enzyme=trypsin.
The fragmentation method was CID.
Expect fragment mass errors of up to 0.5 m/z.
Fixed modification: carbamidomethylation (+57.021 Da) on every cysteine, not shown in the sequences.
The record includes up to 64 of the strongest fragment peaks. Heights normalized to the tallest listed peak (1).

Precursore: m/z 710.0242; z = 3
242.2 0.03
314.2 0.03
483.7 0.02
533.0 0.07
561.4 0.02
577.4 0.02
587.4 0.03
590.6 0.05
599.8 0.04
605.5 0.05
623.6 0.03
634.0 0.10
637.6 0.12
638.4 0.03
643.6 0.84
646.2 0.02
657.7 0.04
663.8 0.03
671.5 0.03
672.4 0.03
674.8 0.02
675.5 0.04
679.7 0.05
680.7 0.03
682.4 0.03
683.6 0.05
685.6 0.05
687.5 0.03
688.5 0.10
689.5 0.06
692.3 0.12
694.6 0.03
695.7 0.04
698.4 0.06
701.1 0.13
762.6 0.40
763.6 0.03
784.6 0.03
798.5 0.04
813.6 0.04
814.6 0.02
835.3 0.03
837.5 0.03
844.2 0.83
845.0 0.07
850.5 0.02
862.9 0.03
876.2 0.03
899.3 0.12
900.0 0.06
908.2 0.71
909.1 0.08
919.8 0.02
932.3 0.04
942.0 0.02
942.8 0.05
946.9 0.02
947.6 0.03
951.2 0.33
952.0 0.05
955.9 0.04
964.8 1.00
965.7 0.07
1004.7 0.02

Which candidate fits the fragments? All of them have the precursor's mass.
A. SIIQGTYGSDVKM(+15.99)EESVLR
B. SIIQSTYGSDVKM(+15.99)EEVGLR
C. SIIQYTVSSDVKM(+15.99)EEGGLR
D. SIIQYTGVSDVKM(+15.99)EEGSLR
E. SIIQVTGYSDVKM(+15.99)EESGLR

Option D, SIIQYTGVSDVKM(+15.99)EEGSLR.

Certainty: 0.99
Matched peaks:
ion	m/z
b3	314.2
y5	561.4
y11++	634.0
b12-H2O++ or y17-H2O+++	637.6
y17+++	643.6
b6-H2O	688.5
y14++	762.6
y15++	844.2
y16-H2O++ or y16-NH3++	899.3
y16++	908.2
y17++	964.8